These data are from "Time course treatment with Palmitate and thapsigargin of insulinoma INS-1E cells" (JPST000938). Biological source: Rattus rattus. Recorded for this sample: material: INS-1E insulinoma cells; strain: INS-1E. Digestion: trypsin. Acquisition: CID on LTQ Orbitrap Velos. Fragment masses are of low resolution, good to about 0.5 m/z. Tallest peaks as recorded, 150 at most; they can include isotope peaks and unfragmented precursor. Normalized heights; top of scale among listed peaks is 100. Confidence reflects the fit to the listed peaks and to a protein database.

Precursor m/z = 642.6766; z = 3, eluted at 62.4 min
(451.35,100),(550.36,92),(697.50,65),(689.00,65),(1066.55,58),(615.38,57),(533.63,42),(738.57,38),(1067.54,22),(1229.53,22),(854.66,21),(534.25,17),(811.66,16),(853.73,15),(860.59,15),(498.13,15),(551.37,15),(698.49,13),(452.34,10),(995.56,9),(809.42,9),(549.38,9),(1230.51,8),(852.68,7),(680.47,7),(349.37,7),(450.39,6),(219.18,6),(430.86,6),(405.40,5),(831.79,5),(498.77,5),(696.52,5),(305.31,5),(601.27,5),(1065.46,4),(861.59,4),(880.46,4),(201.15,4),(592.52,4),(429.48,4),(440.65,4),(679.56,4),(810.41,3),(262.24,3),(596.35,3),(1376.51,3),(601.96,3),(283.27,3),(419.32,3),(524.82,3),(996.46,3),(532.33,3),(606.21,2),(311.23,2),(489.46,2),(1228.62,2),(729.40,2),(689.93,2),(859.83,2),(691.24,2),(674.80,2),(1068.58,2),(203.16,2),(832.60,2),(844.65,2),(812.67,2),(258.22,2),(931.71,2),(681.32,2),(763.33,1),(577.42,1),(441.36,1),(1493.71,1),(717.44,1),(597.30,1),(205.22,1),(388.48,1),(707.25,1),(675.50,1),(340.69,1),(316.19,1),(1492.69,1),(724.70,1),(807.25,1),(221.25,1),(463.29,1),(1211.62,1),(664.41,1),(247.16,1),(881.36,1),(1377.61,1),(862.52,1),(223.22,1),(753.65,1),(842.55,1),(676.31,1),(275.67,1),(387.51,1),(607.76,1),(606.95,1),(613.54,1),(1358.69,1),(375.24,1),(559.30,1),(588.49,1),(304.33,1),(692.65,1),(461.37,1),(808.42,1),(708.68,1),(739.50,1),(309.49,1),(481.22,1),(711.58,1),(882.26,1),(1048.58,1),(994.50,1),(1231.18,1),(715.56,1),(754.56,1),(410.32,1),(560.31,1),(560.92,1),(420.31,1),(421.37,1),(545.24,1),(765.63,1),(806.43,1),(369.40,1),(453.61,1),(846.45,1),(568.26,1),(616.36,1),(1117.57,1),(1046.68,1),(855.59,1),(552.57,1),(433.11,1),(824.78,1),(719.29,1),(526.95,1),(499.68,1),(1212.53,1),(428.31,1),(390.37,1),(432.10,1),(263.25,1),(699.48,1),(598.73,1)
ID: [iTRAQ8plex]-NNFEADAYFVK[iTRAQ8plex] (prob. 0.99)
Mods: an iTRAQ 8-plex tag on the N-terminus and an iTRAQ 8-plex tag on K11 | Chemical formula: C75[13C]14H132N20[15N]2O25 | Calculated monoisotopic mass: 1925.0144 Da | Backbone bonds with an ion: 8 of 10 | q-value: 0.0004
Assignments: {"349.37": "y3++", "419.32": "b1", "420.31": "b1 isotope", "430.86": "y4++", "451.35": "y1", "452.34": "y1 isotope", "489.46": "b6-H2O++", "498.13": "b6++", "524.82": "b7-H2O++", "532.33": "y2-H2O", "533.63": "b7++", "550.36": "y2", "551.37": "y2 isotope", "615.38": "b8++", "679.56": "y3-H2O", "689.00": "b9++", "697.50": "y3", "698.49": "y3 isotope", "729.40": "b10-H2O++", "738.57": "b10++", "809.42": "b4", "810.41": "b4 isotope", "860.59": "y4", "861.59": "y4 isotope", "880.46": "b5", "881.36": "b5 isotope", "995.56": "b6", "996.46": "b6 isotope", "1066.55": "b7", "1067.54": "b7 isotope", "1229.53": "b8", "1230.51": "b8 isotope"}